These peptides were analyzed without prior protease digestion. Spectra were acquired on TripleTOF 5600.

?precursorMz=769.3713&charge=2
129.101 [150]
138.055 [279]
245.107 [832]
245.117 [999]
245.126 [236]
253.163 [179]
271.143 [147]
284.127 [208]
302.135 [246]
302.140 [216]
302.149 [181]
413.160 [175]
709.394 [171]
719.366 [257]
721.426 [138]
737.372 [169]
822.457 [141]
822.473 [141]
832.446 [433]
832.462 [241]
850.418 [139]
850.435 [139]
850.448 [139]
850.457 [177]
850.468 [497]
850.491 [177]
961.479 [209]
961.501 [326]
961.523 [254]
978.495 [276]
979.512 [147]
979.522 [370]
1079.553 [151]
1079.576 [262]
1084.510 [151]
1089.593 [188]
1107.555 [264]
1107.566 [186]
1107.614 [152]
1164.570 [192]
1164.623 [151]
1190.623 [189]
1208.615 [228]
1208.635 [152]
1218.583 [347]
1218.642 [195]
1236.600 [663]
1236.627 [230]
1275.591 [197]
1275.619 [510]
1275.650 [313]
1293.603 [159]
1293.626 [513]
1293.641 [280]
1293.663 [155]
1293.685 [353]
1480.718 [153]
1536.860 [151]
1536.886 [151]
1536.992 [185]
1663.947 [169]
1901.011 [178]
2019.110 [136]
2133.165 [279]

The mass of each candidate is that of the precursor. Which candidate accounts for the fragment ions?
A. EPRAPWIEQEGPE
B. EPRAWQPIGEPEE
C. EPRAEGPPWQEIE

It is A, EPRAPWIEQEGPE. Number of matched b and y ions: 9 for A, 2 for B and 2 for C.

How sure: confident, 99%
Peak identities:
245.117	y2
302.135	y3
1084.510	y9
737.372	b6
850.457	b7
979.512	b8
1107.555	b9
1236.600	b10
1293.626	b11
284.127	y3-H2O
413.160	y4-H2O
719.366	b6-H2O
832.446	b7-H2O
961.479	b8-H2O
1218.583	b10-H2O
1275.619	b11-H2O
1208.615	a10